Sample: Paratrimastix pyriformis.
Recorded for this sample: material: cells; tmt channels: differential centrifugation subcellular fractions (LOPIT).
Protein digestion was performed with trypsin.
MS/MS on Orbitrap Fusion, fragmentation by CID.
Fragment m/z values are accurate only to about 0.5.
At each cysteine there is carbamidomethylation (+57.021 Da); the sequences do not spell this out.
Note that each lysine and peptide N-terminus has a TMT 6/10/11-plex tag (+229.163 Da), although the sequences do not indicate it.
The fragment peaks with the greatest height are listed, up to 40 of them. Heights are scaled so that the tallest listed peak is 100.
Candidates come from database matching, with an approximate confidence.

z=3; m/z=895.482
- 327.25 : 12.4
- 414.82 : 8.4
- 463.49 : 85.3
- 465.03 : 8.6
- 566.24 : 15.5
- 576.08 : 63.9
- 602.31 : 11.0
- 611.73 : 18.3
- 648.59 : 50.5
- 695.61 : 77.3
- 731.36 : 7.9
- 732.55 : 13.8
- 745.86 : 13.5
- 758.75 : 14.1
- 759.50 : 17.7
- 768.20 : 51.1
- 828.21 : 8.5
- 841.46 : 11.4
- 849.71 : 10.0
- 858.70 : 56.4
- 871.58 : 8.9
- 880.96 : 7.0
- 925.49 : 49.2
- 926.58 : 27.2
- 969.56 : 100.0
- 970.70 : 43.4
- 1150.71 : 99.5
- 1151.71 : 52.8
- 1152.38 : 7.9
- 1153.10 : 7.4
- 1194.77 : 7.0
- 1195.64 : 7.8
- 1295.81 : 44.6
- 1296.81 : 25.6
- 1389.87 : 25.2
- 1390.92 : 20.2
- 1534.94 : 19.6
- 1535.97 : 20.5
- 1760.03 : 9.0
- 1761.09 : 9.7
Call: EAATPAAQPGATPAAPQPPPEEK (prob. 0.90)
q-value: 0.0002
From protein: 26S proteasome non-ATPase regulatory subunit 7 B (PAPYR_5107, A0ABQ8UIJ9)
Residues: 352-374
Species: Paratrimastix pyriformis
Measured neutral mass: 2683.424 Da
Order taken from the database: E1-T4, P5-A7, P9-A11, P13-A14, P16-Q17, P20-K23
Ions assigned:
- b8, 969.56
- y8, 1150.71
- y6^2+, 463.49
- y11^2+, 695.61
- y8^2+, 576.08
- y15^2+, 858.70
- y8 isotope, 1151.71
- b15^2+, 768.20
- b12^2+, 648.59
- y6, 925.49
- b12, 1295.81
- b8 isotope, 970.70
- y6 isotope, 926.58
- b12 isotope, 1296.81
- y11, 1389.87
- b15 isotope, 1535.97
- y11 isotope, 1390.92
- b15, 1534.94
- y9^2+, 611.73
- b14^2+, 732.55
- y12^2+, 745.86
- b7, 841.46
- b4, 602.31
- y15-H2O^2+, 849.71
- b17 isotope, 1761.09
- b17, 1760.03
- b17-H2O^2+, 871.58
- y5^2+, 414.82
- y4, 731.36
- b11, 1194.77
- b17^2+, 880.96